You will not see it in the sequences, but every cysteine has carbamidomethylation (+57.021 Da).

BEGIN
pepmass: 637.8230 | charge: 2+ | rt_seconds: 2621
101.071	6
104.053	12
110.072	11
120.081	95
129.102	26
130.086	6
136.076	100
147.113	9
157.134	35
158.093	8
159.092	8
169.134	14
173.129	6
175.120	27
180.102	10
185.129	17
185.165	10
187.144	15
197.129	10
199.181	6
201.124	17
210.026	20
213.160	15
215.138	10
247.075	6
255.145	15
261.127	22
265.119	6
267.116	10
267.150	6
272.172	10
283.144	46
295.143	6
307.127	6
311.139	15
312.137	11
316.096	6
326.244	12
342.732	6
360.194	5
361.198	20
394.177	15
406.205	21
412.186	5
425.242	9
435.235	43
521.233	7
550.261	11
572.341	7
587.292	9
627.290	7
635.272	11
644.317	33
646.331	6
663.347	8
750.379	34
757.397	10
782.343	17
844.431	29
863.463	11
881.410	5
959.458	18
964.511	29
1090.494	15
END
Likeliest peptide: FYTLSIDYPR [0.99]
PTMs: none; Monoisotopic mass: 1273.6343 Da; Precursor error: -2.2 ppm; Intensity explained: 50%; Protein match: Probable inactive ribonuclease-like protein 13 (RNASE13, Q5GAN3); Protein positions: 32-41; Protein's organism: Homo sapiens; Order not shown by the fragments: F1-Y2
What each peak is:
F immonium: 120.08
Y immonium: 136.08
y1-NH3+: 158.09
internal-LS-CO: 173.13
y1+: 175.12
internal-TL-CO: 187.14
internal-TL-H2O: 197.13
internal-LS: 201.12
internal-TL: 215.14
y2-NH3+: 255.15
internal-YT: 265.12
y2+: 272.17
a2+: 283.14
b2+: 311.14
b3-H2O+: 394.18
b3+: 412.19
y3+: 435.24
y4+: 550.26
y5+: 663.35
y6+: 750.38
y7+: 863.46
y8+: 964.51

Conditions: Biological source: Homo sapiens. Conditions of this sample: material: ejaculated spermatozoa. Fragmentation type: HCD.